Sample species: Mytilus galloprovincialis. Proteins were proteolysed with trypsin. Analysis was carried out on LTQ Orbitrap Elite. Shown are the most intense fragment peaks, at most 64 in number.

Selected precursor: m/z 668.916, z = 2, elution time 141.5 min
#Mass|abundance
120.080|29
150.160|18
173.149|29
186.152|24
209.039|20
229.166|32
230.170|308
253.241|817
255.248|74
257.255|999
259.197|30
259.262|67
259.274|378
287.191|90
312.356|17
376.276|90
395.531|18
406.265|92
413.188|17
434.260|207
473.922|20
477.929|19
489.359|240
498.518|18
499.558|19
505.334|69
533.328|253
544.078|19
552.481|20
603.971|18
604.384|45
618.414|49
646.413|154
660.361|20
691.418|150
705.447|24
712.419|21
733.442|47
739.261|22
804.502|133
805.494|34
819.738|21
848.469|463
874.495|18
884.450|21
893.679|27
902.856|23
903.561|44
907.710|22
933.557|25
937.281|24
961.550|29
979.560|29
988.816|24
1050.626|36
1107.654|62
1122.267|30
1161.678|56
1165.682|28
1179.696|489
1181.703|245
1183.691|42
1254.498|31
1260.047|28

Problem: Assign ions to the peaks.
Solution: 376.276 is y1+ +K[+229.1629] | 489.359 is y2+ +I | 604.384 is y3+ +D | 691.418 is y4+ +S | 804.502 is y5+ +L | 287.191 is b1+ +[+229.1629]-G | 434.260 is b2+ +F | 533.328 is b3+ +V | 646.413 is b4+ +L | 733.442 is b5+ +S | 848.469 is b6+ +D | 961.550 is b7+ +I | 259.197 is a1+ | 406.265 is a2+ | 505.334 is a3+ | 618.414 is a4+ | 705.447 is a5+ | 933.557 is a7+ | 120.080 is F immonium | 230.170 is whole tag

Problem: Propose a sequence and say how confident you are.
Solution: [+229.1629]-GFVLSDIK[+229.1629] (99%)